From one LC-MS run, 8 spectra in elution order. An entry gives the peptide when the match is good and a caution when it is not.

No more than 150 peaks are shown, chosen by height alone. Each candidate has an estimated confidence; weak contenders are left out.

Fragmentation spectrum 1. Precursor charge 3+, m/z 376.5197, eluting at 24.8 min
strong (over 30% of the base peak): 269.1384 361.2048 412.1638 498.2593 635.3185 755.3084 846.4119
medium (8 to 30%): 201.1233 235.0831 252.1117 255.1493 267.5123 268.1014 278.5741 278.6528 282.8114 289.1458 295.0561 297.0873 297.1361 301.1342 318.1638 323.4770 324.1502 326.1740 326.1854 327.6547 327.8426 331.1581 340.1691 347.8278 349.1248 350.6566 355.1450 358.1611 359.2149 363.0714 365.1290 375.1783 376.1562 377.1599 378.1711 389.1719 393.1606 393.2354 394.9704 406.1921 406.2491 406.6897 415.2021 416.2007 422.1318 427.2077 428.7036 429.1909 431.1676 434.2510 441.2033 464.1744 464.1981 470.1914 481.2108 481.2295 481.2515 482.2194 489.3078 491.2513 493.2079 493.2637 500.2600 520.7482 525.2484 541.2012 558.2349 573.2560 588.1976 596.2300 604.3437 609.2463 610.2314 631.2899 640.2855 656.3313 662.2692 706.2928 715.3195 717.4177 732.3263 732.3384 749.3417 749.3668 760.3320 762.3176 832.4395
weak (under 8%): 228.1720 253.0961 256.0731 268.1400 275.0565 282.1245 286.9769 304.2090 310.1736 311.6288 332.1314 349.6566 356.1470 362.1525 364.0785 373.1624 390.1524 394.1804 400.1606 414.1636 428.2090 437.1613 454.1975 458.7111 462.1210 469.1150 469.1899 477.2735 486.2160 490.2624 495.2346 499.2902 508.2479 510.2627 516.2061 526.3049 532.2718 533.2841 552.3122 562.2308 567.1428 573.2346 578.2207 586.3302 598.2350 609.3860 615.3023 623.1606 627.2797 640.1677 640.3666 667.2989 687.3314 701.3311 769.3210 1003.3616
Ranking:
1. [-17.0265]-QGLPNHHWR (toss-up)
What each peak is:
361.2048  y2
498.2593  y3
635.3185  y4
318.1638  y4 2+
749.3668  y5
846.4119  y6
282.8114  y6 3+
481.2295  y3-NH3
732.3384  y5-NH3
415.2021  y6-NH3 2+
500.2600  y8-NH3 2+
749.3417  b7-H2O
389.1719  NHH internal

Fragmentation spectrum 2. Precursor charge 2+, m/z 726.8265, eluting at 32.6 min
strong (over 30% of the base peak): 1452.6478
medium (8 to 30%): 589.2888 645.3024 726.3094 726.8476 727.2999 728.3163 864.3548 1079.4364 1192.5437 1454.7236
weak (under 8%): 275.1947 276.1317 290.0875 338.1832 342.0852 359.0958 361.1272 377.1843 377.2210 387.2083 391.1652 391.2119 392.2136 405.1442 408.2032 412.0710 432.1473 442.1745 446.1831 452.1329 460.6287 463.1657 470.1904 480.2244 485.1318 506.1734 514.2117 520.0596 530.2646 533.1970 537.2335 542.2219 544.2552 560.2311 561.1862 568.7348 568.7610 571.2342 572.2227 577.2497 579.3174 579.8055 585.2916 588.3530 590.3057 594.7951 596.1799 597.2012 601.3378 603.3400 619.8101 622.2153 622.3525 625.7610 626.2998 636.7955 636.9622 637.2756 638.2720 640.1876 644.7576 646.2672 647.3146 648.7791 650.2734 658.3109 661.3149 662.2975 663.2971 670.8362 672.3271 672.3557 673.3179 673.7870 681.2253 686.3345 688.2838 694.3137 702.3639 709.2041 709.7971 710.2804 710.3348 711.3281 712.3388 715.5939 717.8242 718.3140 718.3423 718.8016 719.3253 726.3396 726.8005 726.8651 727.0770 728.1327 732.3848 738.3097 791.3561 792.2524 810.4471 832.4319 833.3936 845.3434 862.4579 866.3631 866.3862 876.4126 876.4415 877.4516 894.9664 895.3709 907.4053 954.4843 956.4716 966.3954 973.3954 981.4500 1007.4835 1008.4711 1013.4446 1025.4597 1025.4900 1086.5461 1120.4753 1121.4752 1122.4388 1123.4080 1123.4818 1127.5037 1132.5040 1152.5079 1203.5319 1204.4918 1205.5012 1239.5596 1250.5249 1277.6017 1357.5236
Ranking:
1. YPLNC[+71.0371]SDPTSER (toss-up)
What each peak is:
589.2888  y5
791.3561  y7
1079.4364  y9
1192.5437  y10
645.3024  y11 2+
662.2975  b5
864.3548  b7
717.8242  precursor-H2O 2+
718.3140  precursor-NH3 2+
1452.6478  precursor
663.2971  b5 isotope

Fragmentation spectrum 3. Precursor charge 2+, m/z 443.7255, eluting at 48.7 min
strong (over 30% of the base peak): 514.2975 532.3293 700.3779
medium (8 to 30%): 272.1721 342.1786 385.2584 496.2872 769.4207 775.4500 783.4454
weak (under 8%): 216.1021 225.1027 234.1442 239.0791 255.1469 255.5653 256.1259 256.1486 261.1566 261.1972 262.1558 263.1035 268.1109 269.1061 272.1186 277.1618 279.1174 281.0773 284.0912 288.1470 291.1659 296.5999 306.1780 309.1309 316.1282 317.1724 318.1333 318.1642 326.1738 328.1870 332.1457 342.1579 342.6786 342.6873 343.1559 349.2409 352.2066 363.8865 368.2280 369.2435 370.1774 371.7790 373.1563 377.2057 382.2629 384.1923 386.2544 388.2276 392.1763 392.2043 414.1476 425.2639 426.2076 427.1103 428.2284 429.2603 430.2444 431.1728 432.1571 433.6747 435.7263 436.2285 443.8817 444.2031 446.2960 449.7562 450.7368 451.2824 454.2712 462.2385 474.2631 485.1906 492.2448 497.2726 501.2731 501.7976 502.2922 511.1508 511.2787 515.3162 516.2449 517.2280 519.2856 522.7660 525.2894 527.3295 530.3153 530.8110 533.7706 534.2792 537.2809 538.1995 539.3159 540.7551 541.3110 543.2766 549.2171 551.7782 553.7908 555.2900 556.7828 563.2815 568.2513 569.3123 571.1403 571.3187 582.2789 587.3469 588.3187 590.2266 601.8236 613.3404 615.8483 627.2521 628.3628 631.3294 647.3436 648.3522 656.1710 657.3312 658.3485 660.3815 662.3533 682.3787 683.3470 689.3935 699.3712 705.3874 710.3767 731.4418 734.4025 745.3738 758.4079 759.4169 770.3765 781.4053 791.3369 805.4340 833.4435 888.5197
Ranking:
1. DAWEIPR (toss-up)
What each peak is:
272.1721  y2
385.2584  y3
514.2975  y4
700.3779  y5
373.1563  b3
255.1469  y2-NH3
368.2280  y3-NH3
496.2872  y4-H2O
497.2726  y4-NH3
682.3787  y5-H2O
683.3470  y5-NH3
342.1786  y5-NH3 2+
377.2057  y6-H2O 2+
342.6786  y5-NH3 2+ isotope

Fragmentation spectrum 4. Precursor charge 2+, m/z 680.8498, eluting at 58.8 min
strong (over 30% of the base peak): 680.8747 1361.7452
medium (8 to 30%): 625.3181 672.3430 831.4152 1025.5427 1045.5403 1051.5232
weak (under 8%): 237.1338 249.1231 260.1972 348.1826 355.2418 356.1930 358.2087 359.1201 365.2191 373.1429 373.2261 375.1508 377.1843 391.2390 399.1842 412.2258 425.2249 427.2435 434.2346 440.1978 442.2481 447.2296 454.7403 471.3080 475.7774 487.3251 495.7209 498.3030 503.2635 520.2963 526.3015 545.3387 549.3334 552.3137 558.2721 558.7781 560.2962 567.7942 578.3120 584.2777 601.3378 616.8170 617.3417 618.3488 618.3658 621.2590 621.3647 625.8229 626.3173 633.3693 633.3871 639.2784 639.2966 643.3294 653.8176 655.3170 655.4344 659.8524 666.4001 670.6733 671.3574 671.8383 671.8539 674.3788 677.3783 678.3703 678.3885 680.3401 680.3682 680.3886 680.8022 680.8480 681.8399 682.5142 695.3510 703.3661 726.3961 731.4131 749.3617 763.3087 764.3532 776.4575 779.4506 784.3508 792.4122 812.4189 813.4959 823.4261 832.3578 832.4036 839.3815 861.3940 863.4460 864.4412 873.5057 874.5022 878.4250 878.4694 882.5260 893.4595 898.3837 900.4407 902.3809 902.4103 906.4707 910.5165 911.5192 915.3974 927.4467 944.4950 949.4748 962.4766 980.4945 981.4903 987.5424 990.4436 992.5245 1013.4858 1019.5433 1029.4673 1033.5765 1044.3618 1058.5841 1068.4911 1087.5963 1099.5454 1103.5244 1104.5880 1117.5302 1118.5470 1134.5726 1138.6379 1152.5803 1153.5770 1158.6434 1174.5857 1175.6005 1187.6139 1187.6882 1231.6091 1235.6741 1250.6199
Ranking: not identified

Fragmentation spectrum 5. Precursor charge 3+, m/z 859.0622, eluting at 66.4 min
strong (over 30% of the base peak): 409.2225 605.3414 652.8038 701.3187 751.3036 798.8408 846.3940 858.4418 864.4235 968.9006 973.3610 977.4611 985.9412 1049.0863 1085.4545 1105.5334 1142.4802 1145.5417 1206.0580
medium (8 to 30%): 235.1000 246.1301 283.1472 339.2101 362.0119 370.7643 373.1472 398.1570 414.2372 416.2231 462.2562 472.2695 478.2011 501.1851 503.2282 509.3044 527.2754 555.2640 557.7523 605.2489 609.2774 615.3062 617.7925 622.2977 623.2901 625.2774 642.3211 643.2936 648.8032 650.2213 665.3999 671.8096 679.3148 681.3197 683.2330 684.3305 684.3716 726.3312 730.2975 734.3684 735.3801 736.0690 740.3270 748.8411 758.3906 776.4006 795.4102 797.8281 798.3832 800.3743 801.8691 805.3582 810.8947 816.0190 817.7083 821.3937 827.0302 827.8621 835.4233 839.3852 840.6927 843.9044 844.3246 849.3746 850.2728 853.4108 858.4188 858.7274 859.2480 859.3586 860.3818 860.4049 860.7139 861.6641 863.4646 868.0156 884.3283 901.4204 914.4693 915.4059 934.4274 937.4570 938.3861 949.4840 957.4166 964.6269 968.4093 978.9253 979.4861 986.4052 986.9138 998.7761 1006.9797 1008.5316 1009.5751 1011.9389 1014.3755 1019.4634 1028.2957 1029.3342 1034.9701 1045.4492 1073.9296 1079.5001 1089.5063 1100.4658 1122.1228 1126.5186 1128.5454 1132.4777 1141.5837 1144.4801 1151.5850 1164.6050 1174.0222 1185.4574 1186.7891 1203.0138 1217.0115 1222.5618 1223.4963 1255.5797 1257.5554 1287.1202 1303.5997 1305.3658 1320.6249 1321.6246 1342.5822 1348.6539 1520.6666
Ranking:
1. KYEMTSDTWLSQQNEEPVFSR (likely)
What each peak is:
409.2225  y3
605.3414  y5
977.4611  y8
1105.5334  y9
1320.6249  y11
740.3270  b6
1142.4802  b9
1255.5797  b10
1342.5822  b11
671.8096  b11 2+
985.9412  b16 2+
246.1301  y4-NH3 2+
846.3940  y7-NH3
1303.5997  y11-NH3
801.8691  y13-NH3 2+
938.3861  b8-H2O
1321.6246  y11 isotope

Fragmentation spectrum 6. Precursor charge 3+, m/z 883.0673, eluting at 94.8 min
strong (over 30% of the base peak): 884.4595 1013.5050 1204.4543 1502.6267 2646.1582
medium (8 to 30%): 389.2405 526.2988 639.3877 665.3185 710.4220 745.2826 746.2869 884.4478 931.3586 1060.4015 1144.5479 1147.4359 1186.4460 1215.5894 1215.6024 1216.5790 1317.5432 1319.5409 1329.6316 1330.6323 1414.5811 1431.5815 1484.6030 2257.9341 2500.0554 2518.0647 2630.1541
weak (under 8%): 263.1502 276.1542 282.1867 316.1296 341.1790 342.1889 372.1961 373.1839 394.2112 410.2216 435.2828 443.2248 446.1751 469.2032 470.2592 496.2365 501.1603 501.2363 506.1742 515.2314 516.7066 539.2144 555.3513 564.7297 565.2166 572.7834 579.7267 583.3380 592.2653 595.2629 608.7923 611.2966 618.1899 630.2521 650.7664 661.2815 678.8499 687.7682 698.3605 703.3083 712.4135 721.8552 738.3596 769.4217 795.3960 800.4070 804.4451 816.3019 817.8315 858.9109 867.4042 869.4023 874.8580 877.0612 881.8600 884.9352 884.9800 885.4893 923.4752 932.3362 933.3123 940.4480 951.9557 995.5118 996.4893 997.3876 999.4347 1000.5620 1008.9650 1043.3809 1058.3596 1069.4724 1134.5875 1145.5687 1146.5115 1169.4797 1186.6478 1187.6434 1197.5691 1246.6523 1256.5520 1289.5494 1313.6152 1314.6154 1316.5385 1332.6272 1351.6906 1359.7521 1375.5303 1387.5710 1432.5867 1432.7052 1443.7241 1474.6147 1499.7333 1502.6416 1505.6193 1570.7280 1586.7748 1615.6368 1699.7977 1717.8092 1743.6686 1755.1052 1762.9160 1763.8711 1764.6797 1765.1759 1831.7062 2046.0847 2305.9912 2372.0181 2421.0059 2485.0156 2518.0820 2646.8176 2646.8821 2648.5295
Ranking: no peptide assigned

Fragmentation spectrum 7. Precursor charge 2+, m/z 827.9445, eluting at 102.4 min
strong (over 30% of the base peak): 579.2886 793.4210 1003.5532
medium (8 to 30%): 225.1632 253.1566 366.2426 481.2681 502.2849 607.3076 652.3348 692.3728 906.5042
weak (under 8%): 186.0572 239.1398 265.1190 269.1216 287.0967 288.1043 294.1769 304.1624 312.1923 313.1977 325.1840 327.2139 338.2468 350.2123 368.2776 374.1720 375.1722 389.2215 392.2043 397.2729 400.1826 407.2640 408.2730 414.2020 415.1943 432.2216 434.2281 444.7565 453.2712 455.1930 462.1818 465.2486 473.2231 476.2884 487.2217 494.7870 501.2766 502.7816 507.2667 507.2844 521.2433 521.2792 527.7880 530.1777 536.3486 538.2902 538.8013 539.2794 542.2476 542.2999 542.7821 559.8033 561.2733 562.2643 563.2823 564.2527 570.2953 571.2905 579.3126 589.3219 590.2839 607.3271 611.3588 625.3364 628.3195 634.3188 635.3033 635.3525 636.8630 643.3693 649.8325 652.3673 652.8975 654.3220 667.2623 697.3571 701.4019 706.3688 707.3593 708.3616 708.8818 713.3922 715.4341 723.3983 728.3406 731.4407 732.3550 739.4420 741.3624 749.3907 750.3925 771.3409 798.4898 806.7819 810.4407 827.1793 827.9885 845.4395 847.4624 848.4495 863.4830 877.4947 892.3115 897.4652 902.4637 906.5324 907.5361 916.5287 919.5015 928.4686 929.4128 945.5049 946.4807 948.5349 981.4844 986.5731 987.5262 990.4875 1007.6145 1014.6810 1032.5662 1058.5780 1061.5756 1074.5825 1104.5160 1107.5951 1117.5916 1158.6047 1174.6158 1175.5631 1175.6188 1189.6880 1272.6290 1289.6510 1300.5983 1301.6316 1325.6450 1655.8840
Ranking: none found

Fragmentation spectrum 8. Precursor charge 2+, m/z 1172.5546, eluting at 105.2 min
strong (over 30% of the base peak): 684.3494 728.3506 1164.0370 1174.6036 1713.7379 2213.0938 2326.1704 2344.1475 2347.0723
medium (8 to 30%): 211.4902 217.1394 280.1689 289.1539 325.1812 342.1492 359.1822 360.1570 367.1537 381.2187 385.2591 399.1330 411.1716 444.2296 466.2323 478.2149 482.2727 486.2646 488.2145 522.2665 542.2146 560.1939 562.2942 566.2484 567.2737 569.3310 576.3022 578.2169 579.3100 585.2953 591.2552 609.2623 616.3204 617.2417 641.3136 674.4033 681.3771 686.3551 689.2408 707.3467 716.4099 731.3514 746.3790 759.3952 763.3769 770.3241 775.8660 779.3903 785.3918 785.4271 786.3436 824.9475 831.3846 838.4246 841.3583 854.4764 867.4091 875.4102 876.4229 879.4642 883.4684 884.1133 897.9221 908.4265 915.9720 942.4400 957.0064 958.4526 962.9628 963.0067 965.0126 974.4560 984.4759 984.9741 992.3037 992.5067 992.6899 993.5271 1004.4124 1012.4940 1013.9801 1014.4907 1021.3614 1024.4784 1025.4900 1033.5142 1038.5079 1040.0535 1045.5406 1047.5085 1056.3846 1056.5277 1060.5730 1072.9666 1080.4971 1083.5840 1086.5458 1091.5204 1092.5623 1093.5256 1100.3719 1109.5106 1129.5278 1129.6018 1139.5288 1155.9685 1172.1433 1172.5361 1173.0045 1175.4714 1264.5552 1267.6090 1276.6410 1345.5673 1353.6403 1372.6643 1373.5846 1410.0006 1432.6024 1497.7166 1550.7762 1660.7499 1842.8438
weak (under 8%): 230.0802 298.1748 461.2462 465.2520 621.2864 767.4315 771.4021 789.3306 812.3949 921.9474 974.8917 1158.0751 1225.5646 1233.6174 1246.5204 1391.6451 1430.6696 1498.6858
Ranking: no peptide assigned

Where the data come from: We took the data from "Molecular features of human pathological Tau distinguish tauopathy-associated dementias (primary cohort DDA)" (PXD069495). The sample was taken from Homo sapiens. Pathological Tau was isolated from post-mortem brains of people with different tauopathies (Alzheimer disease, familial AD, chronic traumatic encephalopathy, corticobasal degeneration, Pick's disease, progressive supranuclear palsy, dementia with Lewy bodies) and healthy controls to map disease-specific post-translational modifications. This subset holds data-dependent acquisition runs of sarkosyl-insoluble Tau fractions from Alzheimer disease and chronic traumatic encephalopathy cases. The sample: material: cerebral cortex; clinical group: Alzheimer disease; extract: sarkosyl-insoluble fraction. Protease for the digest: trypsin. Measured on timsTOF Pro.